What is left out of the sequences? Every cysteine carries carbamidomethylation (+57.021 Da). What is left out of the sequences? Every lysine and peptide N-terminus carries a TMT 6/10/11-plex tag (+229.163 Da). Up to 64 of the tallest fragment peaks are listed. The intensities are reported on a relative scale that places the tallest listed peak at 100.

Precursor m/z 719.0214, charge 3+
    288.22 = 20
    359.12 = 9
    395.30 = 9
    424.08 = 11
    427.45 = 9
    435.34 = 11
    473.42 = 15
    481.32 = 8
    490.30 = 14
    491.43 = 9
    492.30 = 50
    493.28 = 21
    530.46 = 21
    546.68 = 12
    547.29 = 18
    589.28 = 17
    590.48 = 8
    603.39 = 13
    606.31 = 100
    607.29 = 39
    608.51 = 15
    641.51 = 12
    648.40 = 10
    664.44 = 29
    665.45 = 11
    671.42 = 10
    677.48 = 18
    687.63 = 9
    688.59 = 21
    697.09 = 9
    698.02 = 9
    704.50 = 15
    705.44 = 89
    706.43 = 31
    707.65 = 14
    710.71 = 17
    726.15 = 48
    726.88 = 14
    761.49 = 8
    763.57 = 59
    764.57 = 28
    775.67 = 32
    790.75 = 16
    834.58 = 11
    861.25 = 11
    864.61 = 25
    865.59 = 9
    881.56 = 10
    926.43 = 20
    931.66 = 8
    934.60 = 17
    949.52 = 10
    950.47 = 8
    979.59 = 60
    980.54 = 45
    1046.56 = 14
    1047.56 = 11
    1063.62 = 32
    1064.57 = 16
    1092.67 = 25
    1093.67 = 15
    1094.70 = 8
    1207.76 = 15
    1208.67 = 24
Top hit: TFGEVTDLDNEVNGM[+15.9949]LR
ID confidence: near certain, 99%
Close rivals: none found
Formula: C88[13C]4H148N23[15N]O33S | Calculated mass: 2154.0466 Da | Precursor mass error: -2.0 ppm | Cleavages seen: 12 of 16 | From protein: Laminin subunit gamma-1 (Lamc1, P02468) | Order taken from the database: T1-E4, L16-R17
Peak assignments:
    288.22 = 20 y2
    359.12 = 9 ?
    395.30 = 9 ?
    424.08 = 11 ?
    427.45 = 9 ?
    435.34 = 11 y3
    473.42 = 15 ?
    481.32 = 8 ?
    490.30 = 14 ?
    491.43 = 9 ?
    492.30 = 50 y4
    493.28 = 21 y4 M+1
    530.46 = 21 ?
    546.68 = 12 ?
    547.29 = 18 ?
    589.28 = 17 y10++ or y5-NH3
    590.48 = 8 ?
    603.39 = 13 ?
    606.31 = 100 y5
    607.29 = 39 y5 M+1
    608.51 = 15 ?
    641.51 = 12 ?
    648.40 = 10 ?
    664.44 = 29 b4
    665.45 = 11 b4 M+1
    671.42 = 10 ?
    677.48 = 18 ?
    687.63 = 9 ?
    688.59 = 21 ?
    697.09 = 9 y12++
    698.02 = 9 ?
    704.50 = 15 ?
    705.44 = 89 y6
    706.43 = 31 y6 M+1
    707.65 = 14 ?
    710.71 = 17 ?
    726.15 = 48 b11++
    726.88 = 14 ?
    761.49 = 8 ?
    763.57 = 59 b5
    764.57 = 28 b5 M+1
    775.67 = 32 b12++
    790.75 = 16 ?
    834.58 = 11 y7
    861.25 = 11 b14++
    864.61 = 25 b6
    865.59 = 9 b6 M+1
    881.56 = 10 ?
    926.43 = 20 ?
    931.66 = 8 ?
    934.60 = 17 b15++
    949.52 = 10 ?
    950.47 = 8 ?
    979.59 = 60 b7
    980.54 = 45 b7 M+1
    1046.56 = 14 y9-NH3
    1047.56 = 11 y9-NH3 M+1
    1063.62 = 32 y9
    1064.57 = 16 y9 M+1
    1092.67 = 25 b8
    1093.67 = 15 b8 M+1
    1094.70 = 8 ?
    1207.76 = 15 b9
    1208.67 = 24 ?

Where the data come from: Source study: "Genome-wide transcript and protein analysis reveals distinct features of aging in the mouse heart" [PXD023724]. Organism: Mus musculus. Sample conditions: strain: Diversity Outbred; material: heart; mixed in run: 10 mice of ages 6, 12 and 18 months, both sexes. Protease used: trypsin. Instrument: Orbitrap Fusion; fragmentation: CID. The fragment scans are low resolution (about ±0.5 m/z).